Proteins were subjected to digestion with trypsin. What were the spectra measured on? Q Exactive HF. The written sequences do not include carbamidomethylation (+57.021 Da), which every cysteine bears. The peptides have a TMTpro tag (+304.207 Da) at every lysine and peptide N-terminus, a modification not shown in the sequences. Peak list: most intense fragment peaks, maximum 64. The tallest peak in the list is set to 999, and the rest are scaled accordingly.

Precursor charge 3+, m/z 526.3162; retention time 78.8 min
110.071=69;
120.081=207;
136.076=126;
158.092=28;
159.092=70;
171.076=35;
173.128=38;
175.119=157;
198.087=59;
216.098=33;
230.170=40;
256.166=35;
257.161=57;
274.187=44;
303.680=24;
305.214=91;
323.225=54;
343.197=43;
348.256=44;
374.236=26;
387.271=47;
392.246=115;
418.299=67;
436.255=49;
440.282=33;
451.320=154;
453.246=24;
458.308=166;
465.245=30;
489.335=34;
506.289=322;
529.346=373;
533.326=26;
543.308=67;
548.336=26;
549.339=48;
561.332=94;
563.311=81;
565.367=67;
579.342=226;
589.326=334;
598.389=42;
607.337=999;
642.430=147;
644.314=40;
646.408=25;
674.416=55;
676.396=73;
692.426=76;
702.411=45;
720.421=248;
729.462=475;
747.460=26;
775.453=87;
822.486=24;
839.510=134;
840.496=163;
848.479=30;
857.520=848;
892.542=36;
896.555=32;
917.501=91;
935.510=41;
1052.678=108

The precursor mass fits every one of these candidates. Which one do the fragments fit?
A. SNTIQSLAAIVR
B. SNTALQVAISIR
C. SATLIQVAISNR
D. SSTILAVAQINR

A, which is SNTIQSLAAIVR.

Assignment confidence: very strong
Annotated peaks: b3 at 607.337, y8 at 857.520, y7 at 729.462, y5 at 529.346, b3-H2O at 589.326, b2 at 506.289, b4 at 720.421, a3 at 579.342, y4 at 458.308, y8-NH3 at 840.496, y1 at 175.119, y6 at 642.430, y8-H2O at 839.510, b1 at 392.246, intact tag at 305.214, b6-H2O at 917.501, a4 at 692.426, int(NT-H2O) at 198.087, y2-NH3 at 257.161, y3 at 387.271, b4-H2O at 702.411, y2 at 274.187, int(TIQ) at 343.197, b6 at 935.510, int(LAA) at 256.166, int(NT) at 216.098, b5 at 848.479, y1-NH3 at 158.092